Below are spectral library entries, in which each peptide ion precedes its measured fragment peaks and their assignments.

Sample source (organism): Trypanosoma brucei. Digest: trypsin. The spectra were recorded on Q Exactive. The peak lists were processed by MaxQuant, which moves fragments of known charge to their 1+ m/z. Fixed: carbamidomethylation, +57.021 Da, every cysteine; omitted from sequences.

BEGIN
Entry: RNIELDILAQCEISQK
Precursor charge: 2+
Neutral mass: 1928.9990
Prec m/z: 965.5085
m/e  int  assignment
101.072  11  imm. Q
120.081  19
129.103  69  y1-18
130.087  28  y1-17
136.076  22
147.113  40  y1
175.120  24
216.098  25
257.162  16  y2-18
258.146  28  y2-17
275.172  19  y2
290.080  17
362.204  91  y3
475.290  28  y4
484.281  10  b8^2
663.846  13  b11^2
741.388  125  b6
764.366  22  y6
854.479  57  b7
859.077  15
883.663  15
892.427  18  y7
963.464  37  y8
967.558  76  b8
1002.579  51
1038.601  77  b9
1076.537  21  y9
1166.660  51  b10
1189.635  26  y10
1241.787  62
1373.649  11
1455.731  44  b12
1568.796  37  b13
1912.985  98
1930.007  1000  precursor
1960.021  13
END
Probability correct: 99%

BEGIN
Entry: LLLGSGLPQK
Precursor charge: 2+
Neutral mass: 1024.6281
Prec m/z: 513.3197
m/e  int  assignment
101.071  40  imm. Q
102.056  78
110.072  106
120.081  131
129.103  152  y1-18
130.087  112  y1-17
131.118  54
136.076  200
147.113  186  y1
171.077  87
171.113  55  int(LG)
175.119  195
182.045  250
189.087  77
197.129  84
199.072  81
199.181  1000  a2
217.082  167
222.656  54
225.124  70
226.119  185  int(PQ)
227.176  493  b2
242.150  76
246.043  53
258.144  43  y2-17
260.198  70
263.070  94
277.119  56
315.165  39  int(LGSG)
330.167  42
337.185  94
354.214  58  y3-18
355.198  49  y3-17
359.266  37
372.225  962  y3
379.209  111
406.161  92
421.187  130
428.259  42
472.289  50
488.307  49
505.231  37
542.330  56  y5
558.245  333
581.267  172
596.270  50
617.348  86
629.363  138  y6
669.391  38
671.329  37
685.399  53
686.384  627  y7
694.353  127
709.353  40
764.419  241
781.454  64  y8-18
782.475  62
799.469  775  y8
807.434  103
912.549  68  y9
927.446  53
962.483  65
1024.490  110
1164.513  222
END
Probability correct: 99%

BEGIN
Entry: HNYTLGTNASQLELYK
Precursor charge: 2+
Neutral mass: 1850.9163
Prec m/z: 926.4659
m/e  int  assignment
110.072  584  imm. H
129.102  137  y1-18
130.086  78  y1-17
136.076  129  imm. Y
147.113  134  y1
155.082  17
158.092  17
175.119  97
207.088  85
215.140  22  int(TL)
216.097  48  int(TN)
224.114  17  a2
226.119  25
235.082  85  b2-17
243.133  20  int(LE)
252.109  671  b2
278.113  36  int(NY)
282.144  20
310.177  220  y2
361.152  41
397.163  170  b3-18
415.175  123  b3
423.259  107  y3
430.192  41
442.207  20  b8-18^2
486.729  85  b9^2
498.209  107  b4-18
516.219  53  b4
530.248  16  b10^2
534.298  19  y4-18
552.300  109  y4
559.321  54
594.272  23  b11^2
602.321  18
611.294  69  b5-18
628.340  18
629.302  51  b5
642.304  23  b12-17^2
651.321  44
665.387  45  y5
679.302  21
686.322  35  b6
867.066  17
880.472  41  y7
896.456  22
901.405  30  b8
918.445  89
937.431  162
972.458  66  b9
1005.457  25
1036.501  45
1038.489  17
1059.470  24  b10
1135.577  22
1166.605  26  y10
1188.539  26
1223.626  345  y11
1225.584  16
1336.691  141  y12
1429.656  115  b13
1437.747  103  y13
1600.794  91  y14
1833.907  178
1851.927  1000  precursor
END
Probability correct: 99%

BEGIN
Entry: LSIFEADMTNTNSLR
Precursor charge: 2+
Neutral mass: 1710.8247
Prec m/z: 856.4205
m/e  int  assignment
102.056  99  imm. E
104.053  51  imm. M
110.072  133
120.081  472  imm. F
129.103  343
130.066  99
130.087  82
136.076  310
143.118  53
147.113  159
159.092  79
169.097  67
169.134  55
171.150  52
173.129  182  a2
175.120  348  y1
183.112  99  b2-18
183.150  107
197.129  79
199.181  93
201.124  281  b2
211.145  115
212.103  124
228.134  82
233.166  114  int(IF-28)
249.124  137  int(FE-28)
261.159  87  int(IF)
277.118  301  int(FE)
288.203  70  y2
296.197  458  b3-18
303.176  44
311.136  89
314.208  81  b3
325.187  148
348.155  75  int(FEA)
375.235  62  y3
390.203  83  int(IFE)
459.225  81
463.183  61  int(FEAD)
477.232  54  int(SIFE)
489.280  67  y4
530.261  67
590.324  88  b5
628.335  97
704.374  176  y6
705.363  68
758.398  110
805.418  417  y7
929.430  68
936.459  552  y8
973.460  42
1037.517  135
1051.486  738  y9
1101.511  65
1105.514  48
1122.521  1000  b10
1209.559  184
1233.555  49  y11-18
1234.543  94  y11-17
1251.565  531  y11
1273.557  109
1398.634  260  y12
1597.737  128
1710.857  367
END
Probability correct: 99%

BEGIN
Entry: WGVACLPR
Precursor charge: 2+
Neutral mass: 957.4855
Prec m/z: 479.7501
m/e  int  assignment
115.087  48
120.081  20
129.103  50
130.065  179
130.086  41
132.081  170
133.043  13  imm. C(cam)
136.076  21
143.082  23
143.118  17
144.081  16
147.113  35
159.092  578  imm. W
160.076  23
170.060  514
175.119  65  y1
184.112  51
187.144  138
199.087  51
199.181  74
215.140  21
226.119  58
227.082  277
227.176  16
229.119  15
244.108  277  b2
255.145  140  y2-17
272.172  118  y2
298.156  72
325.188  20
326.150  61
342.204  13
343.177  48  b3
368.230  17  y3-17
385.256  70  y3
397.187  46
402.215  16
419.241  56
518.309  51
525.316  14
545.288  286  y4
609.816  17
616.324  748  y5
626.319  15
629.344  13
646.366  49
654.835  12
715.393  308  y6
731.397  93
737.374  43
743.421  288
772.414  1000  y7
782.400  18
827.421  99
941.468  266
1120.568  20
1148.573  25
1191.605  108
1219.605  28
1237.615  13
1262.641  120
1294.681  33
END
Probability correct: 99%

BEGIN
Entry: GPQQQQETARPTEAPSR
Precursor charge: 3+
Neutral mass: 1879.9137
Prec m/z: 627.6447
m/e  int  assignment
101.072  271  imm. Q
110.072  69
127.087  275  a2
129.103  183
131.118  150
133.043  76
147.113  35
155.082  151  b2
175.119  84  y1
178.064  36
226.119  53  int(PQ)
240.098  64
244.166  93
257.096  33
274.123  90
283.140  40  b3
300.167  36
321.069  27
368.155  27
411.202  37  b4
430.240  105  y4
484.386  27
484.794  42
487.884  41
492.763  33  y9^2
496.936  72
512.021  96
539.375  59
541.419  104
543.559  134
547.966  65
548.066  97
549.280  127
558.981  85
575.915  64
577.560  99
602.636  81
607.813  141  y11^2
641.151  54
660.314  128
663.327  33  y12-17^2
669.379  59
757.381  133  y7
790.895  54  y14-18^2
820.349  207
846.902  32
854.926  26  y15-18^2
980.376  327
1085.576  210  y10
1149.595  146
1215.616  134
1252.593  153
1254.624  332
1342.675  601  y12
1453.710  173  y13-17
1470.734  683  y13
1581.772  350  y14-17
1598.791  1000  y14
1708.837  83  y15-18
1709.830  350  y15-17
1726.849  566  y15
1806.854  54  y16-17
1823.899  85  y16
1880.919  114  precursor
END
Probability correct: 99%